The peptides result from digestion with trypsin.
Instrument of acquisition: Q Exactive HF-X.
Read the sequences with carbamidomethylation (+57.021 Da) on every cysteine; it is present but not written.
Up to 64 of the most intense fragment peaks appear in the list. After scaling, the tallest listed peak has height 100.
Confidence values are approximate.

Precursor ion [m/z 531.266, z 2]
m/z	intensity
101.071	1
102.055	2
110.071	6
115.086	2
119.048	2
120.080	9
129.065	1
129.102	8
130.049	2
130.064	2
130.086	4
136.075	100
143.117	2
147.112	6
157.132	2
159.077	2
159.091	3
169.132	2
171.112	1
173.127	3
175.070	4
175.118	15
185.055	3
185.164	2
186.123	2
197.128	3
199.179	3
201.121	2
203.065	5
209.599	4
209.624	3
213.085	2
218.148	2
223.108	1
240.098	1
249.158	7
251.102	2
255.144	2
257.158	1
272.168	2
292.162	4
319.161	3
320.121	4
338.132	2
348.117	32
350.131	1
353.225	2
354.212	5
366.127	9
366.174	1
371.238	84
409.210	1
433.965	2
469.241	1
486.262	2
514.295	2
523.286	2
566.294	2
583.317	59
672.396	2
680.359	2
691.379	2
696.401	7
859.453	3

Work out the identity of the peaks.
y1 175.12, y3 371.24, y4 486.26, y5 583.32, y5++ 292.16, y6 696.40, b2 203.07, b3 366.13, y2-NH3 257.16, y3-H2O 353.23, y3-NH3 354.21, y4-NH3 469.24, y5-NH3 566.29, b2-H2O 185.06, b3-H2O 348.12, a2 175.07, a3 338.13, int PV-CO 169.13, int PV 197.13, int PD 213.09, int SY-CO 223.11, int SY 251.10, imm(Y) 136.08

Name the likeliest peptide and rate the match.
DSYIPDPVR
Estimated confidence: very high, 99%

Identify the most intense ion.
The signal at m/z 136.075 corresponds to imm(Y), namely the immonium ion of tyrosine.

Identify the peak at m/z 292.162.
Ion y5++ is the peak at m/z 292.162: the last 5 residues (PDPVR), charge 2+.

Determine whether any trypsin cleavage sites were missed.
It has none.